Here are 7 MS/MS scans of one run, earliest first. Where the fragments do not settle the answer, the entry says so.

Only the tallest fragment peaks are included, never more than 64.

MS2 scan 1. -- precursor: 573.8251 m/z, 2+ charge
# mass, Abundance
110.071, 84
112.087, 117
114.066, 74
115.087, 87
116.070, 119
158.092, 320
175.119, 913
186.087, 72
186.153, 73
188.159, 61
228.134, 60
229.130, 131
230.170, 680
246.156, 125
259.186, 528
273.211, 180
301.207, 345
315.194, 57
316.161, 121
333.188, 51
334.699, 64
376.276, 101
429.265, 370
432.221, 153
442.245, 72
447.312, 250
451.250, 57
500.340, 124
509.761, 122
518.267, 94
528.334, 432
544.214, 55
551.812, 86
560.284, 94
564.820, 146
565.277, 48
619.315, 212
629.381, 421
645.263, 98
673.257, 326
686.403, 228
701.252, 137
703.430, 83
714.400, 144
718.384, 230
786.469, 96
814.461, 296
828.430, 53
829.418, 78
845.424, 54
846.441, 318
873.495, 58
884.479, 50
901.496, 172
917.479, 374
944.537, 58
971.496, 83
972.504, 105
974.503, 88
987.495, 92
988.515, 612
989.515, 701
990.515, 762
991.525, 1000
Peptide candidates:
#1 (tmt)-AQVTGQSAR (prob. 99%)
Monoisotopic mass: 1145.6356 Da | Precursor error: +0.1 ppm | Order not fixed by the main ion series: none
Marked peaks: 112.087: immonium R-NH3, 158.092: y1-NH3, 175.119: y1, 186.087: int(GQ), 228.134: int(QV), 229.130: y2-NH3, 230.170: intact tag, 246.156: y2, 273.211: a1, 301.207: b1, 316.161: y3-NH3, 333.188: y3, 429.265: b2, 500.340: a3, 518.267: y5, 528.334: b3, 564.820: precursor-H2O++, 619.315: y6, 629.381: b4, 686.403: b5, 718.384: y7, 786.469: a6, 814.461: b6, 828.430: y8-H2O, 829.418: y8-NH3, 846.441: y8, 873.495: a7, 901.496: b7

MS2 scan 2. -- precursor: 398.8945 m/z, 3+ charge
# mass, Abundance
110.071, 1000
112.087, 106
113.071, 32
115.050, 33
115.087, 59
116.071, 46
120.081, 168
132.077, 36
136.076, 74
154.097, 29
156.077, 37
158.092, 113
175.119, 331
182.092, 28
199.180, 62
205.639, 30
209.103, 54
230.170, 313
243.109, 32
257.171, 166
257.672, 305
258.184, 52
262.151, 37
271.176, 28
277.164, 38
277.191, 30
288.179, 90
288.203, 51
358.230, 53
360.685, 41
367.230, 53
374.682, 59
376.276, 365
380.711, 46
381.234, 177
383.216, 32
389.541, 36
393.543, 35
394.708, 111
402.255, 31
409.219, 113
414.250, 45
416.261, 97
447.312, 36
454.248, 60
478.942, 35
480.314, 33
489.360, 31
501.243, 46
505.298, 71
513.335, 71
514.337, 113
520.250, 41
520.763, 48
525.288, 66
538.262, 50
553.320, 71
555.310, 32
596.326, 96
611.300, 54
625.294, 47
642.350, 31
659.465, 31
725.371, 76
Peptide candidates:
#1 (tmt)-QFHHQLR (prob. 99%)
Monoisotopic mass: 1193.6621 Da | Precursor error: -0.3 ppm | Order not fixed by the main ion series: none
Marked peaks: 110.071: immonium H, 112.087: immonium R-NH3, 120.081: immonium F, 158.092: y1-NH3, 175.119: y1, 230.170: intact tag, 271.176: y2-NH3, 277.164: y4++, 288.203: y2, 358.230: b1, 416.261: y3, 505.298: b2, 553.320: y4, 642.350: b3

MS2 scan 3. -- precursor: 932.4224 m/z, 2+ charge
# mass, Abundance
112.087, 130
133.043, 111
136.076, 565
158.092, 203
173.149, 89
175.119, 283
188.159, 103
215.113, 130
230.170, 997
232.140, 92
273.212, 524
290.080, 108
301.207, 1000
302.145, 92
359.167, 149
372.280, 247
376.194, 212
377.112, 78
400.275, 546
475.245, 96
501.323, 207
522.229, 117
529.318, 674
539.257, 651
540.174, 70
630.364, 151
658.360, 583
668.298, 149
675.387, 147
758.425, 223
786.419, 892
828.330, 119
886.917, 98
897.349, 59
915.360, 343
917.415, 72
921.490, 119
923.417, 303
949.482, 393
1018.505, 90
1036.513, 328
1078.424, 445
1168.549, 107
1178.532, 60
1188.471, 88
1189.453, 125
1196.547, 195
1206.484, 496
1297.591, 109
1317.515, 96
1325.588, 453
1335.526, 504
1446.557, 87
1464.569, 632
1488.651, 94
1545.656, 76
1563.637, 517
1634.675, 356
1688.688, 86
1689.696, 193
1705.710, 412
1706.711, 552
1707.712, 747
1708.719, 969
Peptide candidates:
#1 (tmt)-AGDGNC(cam)NMEGRPGSGR (prob. 90%)
Monoisotopic mass: 1862.8315 Da | Precursor error: -0.7 ppm | Order not fixed by the main ion series: G2-P12, G13-S14
Marked peaks: 112.087: immonium R-NH3, 133.043: immonium C(cam), 158.092: y1-NH3, 175.119: y1, 215.113: y2-NH3, 230.170: intact tag, 232.140: y2, 273.212: a1, 301.207: b1, 302.145: y3-NH3, 359.167: y4-NH3, 376.194: y4, 923.417: precursor-H2O++, 1488.651: b12, 1563.637: y15

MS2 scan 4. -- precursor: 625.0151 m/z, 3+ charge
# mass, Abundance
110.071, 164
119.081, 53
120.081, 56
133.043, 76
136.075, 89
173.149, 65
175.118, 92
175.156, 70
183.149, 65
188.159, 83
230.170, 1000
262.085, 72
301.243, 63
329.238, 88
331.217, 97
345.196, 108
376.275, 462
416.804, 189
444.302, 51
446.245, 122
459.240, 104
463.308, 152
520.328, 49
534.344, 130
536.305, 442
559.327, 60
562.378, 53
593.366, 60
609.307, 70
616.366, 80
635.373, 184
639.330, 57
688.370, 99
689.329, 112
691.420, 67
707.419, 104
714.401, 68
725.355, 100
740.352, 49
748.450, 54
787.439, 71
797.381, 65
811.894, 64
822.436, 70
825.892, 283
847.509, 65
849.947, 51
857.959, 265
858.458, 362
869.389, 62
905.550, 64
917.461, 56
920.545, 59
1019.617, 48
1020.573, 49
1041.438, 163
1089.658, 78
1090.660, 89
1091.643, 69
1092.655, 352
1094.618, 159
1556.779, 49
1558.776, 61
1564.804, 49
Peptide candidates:
#1 (tmt)-SEYMEGDVK(tmt)K(tmt) (prob. 99%)
Monoisotopic mass: 1872.0271 Da | Precursor error: -2.0 ppm | Order not fixed by the main ion series: S1-E2, G6-D7, V8-K9
Marked peaks: 136.075: immonium Y, 230.170: intact tag, 376.275: y1, 416.804: y3++, 446.245: b2, 609.307: b3, 714.401: y8++, 740.352: b4, 869.389: b5, 1041.438: b7

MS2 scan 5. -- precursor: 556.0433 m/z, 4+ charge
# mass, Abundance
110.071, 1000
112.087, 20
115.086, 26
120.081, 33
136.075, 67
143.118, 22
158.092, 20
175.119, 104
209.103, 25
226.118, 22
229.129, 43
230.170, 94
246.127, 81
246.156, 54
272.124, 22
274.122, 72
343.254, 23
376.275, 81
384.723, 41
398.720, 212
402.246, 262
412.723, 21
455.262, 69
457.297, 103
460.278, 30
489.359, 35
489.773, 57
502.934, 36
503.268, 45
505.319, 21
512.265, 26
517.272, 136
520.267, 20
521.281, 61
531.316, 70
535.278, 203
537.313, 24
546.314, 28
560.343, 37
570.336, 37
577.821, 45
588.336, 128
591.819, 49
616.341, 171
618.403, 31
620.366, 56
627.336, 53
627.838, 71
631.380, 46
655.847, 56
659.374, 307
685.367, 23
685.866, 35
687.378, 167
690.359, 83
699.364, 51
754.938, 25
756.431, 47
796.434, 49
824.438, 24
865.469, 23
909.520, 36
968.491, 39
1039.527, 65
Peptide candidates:
#1 (tmt)-INMAHLC(cam)IAGSHAVNGVAR as its M+1 isotope (prob. 90%)
Monoisotopic mass: 2219.1619 Da | Order not fixed by the main ion series: A13-N15, G16-V17
Marked peaks: 110.071: immonium H, 112.087: immonium R-NH3, 158.092: y1-NH3, 175.119: y1, 209.103: int(AH), 229.129: y2-NH3, 230.170: intact tag, 246.127: int(LC(cam)-CO), 246.156: y2, 274.122: int(LC(cam)), 343.254: b1, 398.720: b5++, 402.246: y4, 455.262: b6++, 457.297: b2, 512.265: b12+++, 535.278: b7++, 560.343: a3, 588.336: b3, 591.819: b8++, 627.336: b9++, 627.838: b9++ isotope, 631.380: a4, 655.847: b10++, 659.374: b4, 690.359: b11-H2O++, 699.364: b11++, 796.434: b5, 909.520: b6

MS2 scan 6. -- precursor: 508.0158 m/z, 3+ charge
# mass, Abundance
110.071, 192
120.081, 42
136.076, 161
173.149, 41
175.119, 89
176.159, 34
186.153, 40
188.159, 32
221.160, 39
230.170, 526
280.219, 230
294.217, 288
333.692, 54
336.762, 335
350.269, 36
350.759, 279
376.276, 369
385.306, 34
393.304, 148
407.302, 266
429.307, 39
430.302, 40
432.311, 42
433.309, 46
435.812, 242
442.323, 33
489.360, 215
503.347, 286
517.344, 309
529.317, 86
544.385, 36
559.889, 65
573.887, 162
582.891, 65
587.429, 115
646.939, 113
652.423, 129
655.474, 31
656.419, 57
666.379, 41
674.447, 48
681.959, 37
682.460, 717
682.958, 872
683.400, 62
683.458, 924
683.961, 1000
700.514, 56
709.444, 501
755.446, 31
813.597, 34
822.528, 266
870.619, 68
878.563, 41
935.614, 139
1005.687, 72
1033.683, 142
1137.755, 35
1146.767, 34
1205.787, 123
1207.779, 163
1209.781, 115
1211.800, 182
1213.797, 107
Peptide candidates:
#1 (tmt)-K(tmt)ILGYIK(tmt) (prob. 50%)
#2 (tmt)-K(tmt)LLGYLK(tmt) (prob. 50%)
Marked peaks under the best match: 136.076: immonium Y, 230.170: intact tag, 294.217: b1++, 350.759: b2++, 376.276: y1, 407.302: b3++, 435.812: b4++, 489.360: y2, 517.344: b5++, 573.887: b6++, 587.429: b1, 652.423: y3, 700.514: b2, 709.444: y4, 813.597: b3, 822.528: y5, 870.619: b4, 935.614: y6, 1005.687: a5, 1033.683: b5, 1146.767: b6

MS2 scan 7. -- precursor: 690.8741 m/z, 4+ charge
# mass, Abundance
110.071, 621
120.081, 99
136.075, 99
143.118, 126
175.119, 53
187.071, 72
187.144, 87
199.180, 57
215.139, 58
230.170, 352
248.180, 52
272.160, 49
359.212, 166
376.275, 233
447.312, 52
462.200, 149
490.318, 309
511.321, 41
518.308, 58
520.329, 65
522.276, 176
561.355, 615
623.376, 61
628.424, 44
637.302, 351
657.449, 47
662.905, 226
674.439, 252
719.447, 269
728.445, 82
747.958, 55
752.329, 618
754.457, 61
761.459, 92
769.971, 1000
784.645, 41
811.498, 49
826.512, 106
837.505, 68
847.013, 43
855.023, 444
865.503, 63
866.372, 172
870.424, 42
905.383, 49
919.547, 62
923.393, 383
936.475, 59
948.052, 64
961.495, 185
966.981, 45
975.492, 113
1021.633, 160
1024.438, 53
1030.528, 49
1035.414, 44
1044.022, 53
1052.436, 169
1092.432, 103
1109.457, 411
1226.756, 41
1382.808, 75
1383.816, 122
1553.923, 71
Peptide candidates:
#1 (tmt)-EYDDNGEGITIFRPLHLANK(tmt) (prob. 99%)
Monoisotopic mass: 2759.4648 Da | Precursor error: +0.9 ppm | Order not fixed by the main ion series: F12-R13, P14-L15
Marked peaks: 110.071: immonium H, 120.081: immonium F, 136.075: immonium Y, 187.071: int(GE), 187.144: int(IT-CO), 215.139: int(IT), 230.170: intact tag, 272.160: int(GIT), 359.212: b1, 376.275: y1, 490.318: y2, 511.321: y7++, 518.308: int(TIFR), 522.276: b2, 561.355: y3, 637.302: b3, 662.905: y9++, 674.439: y4, 719.447: y10++, 752.329: b4, 761.459: y11-NH3++, 769.971: y11++, 811.498: y5, 826.512: y12++, 855.023: y13++, 866.372: b5, 870.424: b13++, 905.383: b6-H2O, 919.547: y14++, 923.393: b6, 948.052: y15++, 966.981: b15-NH3++, 975.492: b15++, 1021.633: y7, 1024.438: a7, 1035.414: b7-NH3, 1044.022: b16++, 1052.436: b7, 1092.432: b8-NH3, 1109.457: b8

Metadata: The sample comes from Mus musculus. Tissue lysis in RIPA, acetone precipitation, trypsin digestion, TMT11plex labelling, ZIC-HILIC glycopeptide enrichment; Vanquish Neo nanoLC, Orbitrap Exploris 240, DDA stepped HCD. Recorded for this sample: strain: C57BL/6N; sex: male and female mixed in TMT set. Digested with trypsin. Recorded with HCD fragmentation (instrument: Orbitrap Exploris 240).